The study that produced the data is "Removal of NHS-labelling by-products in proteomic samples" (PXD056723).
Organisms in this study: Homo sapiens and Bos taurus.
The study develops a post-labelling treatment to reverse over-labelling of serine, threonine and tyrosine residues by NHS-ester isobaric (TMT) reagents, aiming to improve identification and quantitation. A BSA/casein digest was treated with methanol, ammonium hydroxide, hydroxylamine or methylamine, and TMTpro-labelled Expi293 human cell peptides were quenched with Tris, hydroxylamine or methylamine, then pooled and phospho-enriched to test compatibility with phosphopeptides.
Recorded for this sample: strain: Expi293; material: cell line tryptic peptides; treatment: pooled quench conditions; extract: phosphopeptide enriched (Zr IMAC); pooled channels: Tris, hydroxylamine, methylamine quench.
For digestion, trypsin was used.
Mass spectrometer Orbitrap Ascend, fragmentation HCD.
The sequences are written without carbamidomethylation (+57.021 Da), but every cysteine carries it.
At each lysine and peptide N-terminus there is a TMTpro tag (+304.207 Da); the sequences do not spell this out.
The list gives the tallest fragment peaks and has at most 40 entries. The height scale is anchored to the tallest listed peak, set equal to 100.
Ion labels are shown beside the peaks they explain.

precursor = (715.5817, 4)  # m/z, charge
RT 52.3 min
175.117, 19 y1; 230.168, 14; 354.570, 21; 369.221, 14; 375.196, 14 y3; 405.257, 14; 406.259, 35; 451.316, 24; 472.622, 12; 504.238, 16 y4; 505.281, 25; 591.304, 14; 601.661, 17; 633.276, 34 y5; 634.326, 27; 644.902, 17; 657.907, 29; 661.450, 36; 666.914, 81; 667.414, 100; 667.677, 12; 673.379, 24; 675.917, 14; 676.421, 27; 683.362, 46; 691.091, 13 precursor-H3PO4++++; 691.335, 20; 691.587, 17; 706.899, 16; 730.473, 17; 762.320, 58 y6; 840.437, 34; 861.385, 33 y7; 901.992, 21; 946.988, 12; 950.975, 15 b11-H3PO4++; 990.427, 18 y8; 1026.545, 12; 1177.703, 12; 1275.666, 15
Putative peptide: KRS(+79.97)VAVS(+79.97)DEEEVEEEAER
P(correct): 0.90
Alternative assignments: nothing close
Modified residues: phosphorylation on S3 and phosphorylation on S7
Theoretical neutral mass: 2858.3233 Da
Matched intensity: 22%
Bonds covered: 7 of 17
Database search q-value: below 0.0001
Protein match: ATPase MORC2 (MORC2, Q9Y6X9)
Taxon: Homo sapiens
Observed mass: 2858.298 Da
Order taken from the database: K1-E10, A16-E17